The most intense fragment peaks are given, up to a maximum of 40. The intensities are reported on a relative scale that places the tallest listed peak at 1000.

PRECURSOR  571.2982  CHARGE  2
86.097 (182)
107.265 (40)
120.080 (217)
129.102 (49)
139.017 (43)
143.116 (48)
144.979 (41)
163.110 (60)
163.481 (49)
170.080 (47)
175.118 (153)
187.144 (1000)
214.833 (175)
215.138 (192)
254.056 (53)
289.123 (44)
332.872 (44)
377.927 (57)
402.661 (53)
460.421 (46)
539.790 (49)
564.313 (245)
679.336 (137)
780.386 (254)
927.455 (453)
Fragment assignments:
y1 +R 175.12
y4 +LFE 564.31
y5 +D 679.34
y6 +T 780.39
y7 +F 927.46
b2 +TL 215.14
a2 187.14
immonium L/I 86.10
immonium F 120.08
Putative IDs:
1) TLFTDLFER 0.99
Modified residues: none; Molecular formula: C53H80N12O16; Calculated mass: 1140.5815 Da; Error: +0.3 ppm; Bonds covered: 5 of 8; Neutral mass: 1140.582 Da; Order not fixed by the main ion series: T1-L2, L6-E8

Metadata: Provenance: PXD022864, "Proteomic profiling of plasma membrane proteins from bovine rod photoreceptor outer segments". Species listed for the study: Bos taurus and Mus musculus. Conditions of this sample: material: retina serial section; section number: 2. Protease used: trypsin. Fragmentation was carried out by HCD, with Q Exactive HF as the instrument.